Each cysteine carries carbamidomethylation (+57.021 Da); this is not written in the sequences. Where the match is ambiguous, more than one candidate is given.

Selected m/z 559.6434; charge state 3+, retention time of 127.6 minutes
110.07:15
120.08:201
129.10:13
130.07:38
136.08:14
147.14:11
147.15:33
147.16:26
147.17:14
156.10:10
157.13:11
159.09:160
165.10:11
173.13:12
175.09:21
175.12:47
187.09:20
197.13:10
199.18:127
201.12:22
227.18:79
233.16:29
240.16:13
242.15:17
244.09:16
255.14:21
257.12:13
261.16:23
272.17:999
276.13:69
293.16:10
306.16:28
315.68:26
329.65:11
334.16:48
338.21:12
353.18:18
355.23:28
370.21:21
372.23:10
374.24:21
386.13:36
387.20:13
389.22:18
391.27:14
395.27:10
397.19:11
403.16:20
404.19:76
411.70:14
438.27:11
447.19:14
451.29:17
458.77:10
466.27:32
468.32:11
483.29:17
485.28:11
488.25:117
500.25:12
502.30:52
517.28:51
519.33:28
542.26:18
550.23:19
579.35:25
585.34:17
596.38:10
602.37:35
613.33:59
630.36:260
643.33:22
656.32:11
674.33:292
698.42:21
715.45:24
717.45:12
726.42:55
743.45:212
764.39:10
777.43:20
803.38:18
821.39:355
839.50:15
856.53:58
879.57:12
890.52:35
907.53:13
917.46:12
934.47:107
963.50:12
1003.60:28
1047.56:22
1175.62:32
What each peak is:
175.12: y1
272.17: y2
387.20: y3
488.25: y4
674.33: y5
821.39: y6
934.47: y7
1047.56: y8
1175.62: y9
227.18: b2
374.24: b3
502.30: b4
630.36: b5
743.45: b6
856.53: b7
1003.60: b8
255.14: y2-NH3
656.32: y5-H2O
803.38: y6-H2O
643.33: y10-H2O++
485.28: b4-NH3
613.33: b5-NH3
726.42: b6-NH3
839.50: b7-NH3
199.18: a2
602.37: a5
715.45: a6
233.16: int. IF-CO
242.15: int. QL
257.12: int. QQ
261.16: int. IF
276.13: int. FQ
306.16: int. FW-CO
334.16: int. FW
355.23: int. QLL
370.21: int. QQL
389.22: int. IFQ
403.16: int. WTD
404.19: int. FQQ
483.29: int. QQLL
517.28: int. IFQQ
550.23: int. FWTD
120.08: immonium F
159.09: immonium W
Possible sequences:
- IIFQQLLFWTDPR - 99%
Elemental formula: C82H121N19O19 | Calculated monoisotopic mass: 1675.9086 Da | Error: -0.1 ppm | Intensity explained: 83% | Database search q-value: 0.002 | Protein's organism: Saccharomyces cerevisiae | Observed mass: 1675.908 Da | Peptide ends: one end was not made by the enzyme | Residues whose order the peaks leave open: none

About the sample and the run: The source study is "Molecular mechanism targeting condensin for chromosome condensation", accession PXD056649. The sample analysed here came from Saccharomyces cerevisiae. For digestion, trypsin was used. The measurements were made on Orbitrap Fusion Lumos.